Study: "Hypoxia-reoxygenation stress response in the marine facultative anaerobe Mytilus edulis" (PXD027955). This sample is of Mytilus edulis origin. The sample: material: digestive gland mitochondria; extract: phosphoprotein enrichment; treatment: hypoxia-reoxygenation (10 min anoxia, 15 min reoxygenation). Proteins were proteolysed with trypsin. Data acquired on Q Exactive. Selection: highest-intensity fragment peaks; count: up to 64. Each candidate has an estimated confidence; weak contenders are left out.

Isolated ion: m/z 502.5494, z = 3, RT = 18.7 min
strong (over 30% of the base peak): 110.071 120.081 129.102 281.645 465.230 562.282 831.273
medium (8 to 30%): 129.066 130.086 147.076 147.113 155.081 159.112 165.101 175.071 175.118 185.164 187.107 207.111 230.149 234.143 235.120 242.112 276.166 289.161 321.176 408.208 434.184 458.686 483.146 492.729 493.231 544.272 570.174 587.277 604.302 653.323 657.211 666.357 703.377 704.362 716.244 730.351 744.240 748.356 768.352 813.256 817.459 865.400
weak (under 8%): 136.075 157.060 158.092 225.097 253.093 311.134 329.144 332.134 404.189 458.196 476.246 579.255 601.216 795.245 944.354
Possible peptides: {"SSSSHDDDLPGSSSK": "99%"}
Modified residues: none
Elemental formula: C58H92N18O29
Calculated monoisotopic mass: 1504.6278 Da
Share of listed intensity explained: 58%
Cleavages seen: 11 of 14
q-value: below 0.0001
Organism: Mytilus edulis
Precursor neutral mass: 1504.626 Da
Identified fragments:
imm H 110.071
y1-H2O 129.102
y1-NH3 130.086
a2 147.076
y1 147.113
int. PG 155.081
b2-H2O 157.060
b2 175.071
int. SH 225.097
y2 234.143
int. PGS 242.112
int. HD 253.093
y6++ 281.645
y3 321.176
int. PGSS 329.144
y4 408.208
y5 465.230
int. HDDD 483.146
y6-H2O 544.272
y6 562.282
y11++ 579.255
b6 601.216
b7 716.244
b8-H2O 813.256
b8 831.273
b9 944.354